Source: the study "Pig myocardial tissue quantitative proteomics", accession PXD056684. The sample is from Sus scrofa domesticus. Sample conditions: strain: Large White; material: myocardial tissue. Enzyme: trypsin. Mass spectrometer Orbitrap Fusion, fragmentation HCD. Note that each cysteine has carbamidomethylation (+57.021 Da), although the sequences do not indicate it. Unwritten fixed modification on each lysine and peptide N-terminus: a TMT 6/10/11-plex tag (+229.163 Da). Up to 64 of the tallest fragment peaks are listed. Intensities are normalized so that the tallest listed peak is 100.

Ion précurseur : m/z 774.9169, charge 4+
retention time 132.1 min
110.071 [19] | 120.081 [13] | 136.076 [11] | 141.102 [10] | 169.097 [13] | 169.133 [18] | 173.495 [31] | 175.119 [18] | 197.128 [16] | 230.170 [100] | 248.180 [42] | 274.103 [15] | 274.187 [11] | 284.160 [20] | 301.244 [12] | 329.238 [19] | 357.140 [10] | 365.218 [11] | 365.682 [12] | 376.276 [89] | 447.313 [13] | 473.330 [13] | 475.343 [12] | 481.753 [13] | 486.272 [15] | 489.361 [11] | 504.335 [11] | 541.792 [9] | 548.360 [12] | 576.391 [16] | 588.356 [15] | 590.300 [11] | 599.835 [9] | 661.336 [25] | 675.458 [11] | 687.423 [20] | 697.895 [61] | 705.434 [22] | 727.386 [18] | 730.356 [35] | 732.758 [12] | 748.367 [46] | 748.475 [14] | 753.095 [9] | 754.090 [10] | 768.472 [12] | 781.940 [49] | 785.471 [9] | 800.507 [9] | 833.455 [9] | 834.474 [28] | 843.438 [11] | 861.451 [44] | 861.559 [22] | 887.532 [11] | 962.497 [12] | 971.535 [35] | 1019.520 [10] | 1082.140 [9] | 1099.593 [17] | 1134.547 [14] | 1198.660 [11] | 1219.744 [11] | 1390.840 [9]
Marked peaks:
y(1) +K: 376.276
y(2) +I: 489.361
y(3) +S: 576.391
y(4) +E: 705.434
y(5) +E: 834.474
y(6) +H: 971.535
y(6)^2: 486.272
y(7) +Q: 1099.593
y(8) +V: 1198.660
y(8)^2: 599.835
y(10)^2 +PV: 697.895
y(12)^2 +PA: 781.940
b(4): 590.300
b(5) +A: 661.336
b(6) +S: 748.367
b(7) +I: 861.451
b(8) +T: 962.497
b(9) +G: 1019.520
b(10) +D: 1134.547
y(4)-H2O: 687.423
y(7)-NH3^2: 541.792
b(6)-H2O: 730.356
b(7)-H2O: 843.438
a(7): 833.455
internal PA-CO: 141.102
internal PA: 169.097
internal VP-CO: 169.133
internal VP: 197.128
internal TGD: 274.103
internal SVP: 284.160
internal VPAP: 365.218
immonium H: 110.071
cleaved tag: 230.170
Proposed peptide: GDTSASITGDTLSVPAPVVQHEESIK [near certain, 99%]
Modified residues: only the fixed ones
Formula: C128[13C]8H224N32[15N]2O47
Mass error: -0.2 ppm
Intensity explained: 66%
Precursor neutral mass: 3095.638 Da
Residues whose order the peaks leave open: G1-S4, T11-V14, P15-A16, P17-V18
Probable co-eluting peptide: VSTAVLSITAK, 2+, precursor 774.49. Ions: y(2) 447.313, y(3) 548.360, b(4) 588.356, y(5) 748.475, b(6) 800.507, y(6) 861.559, y(10) 1219.744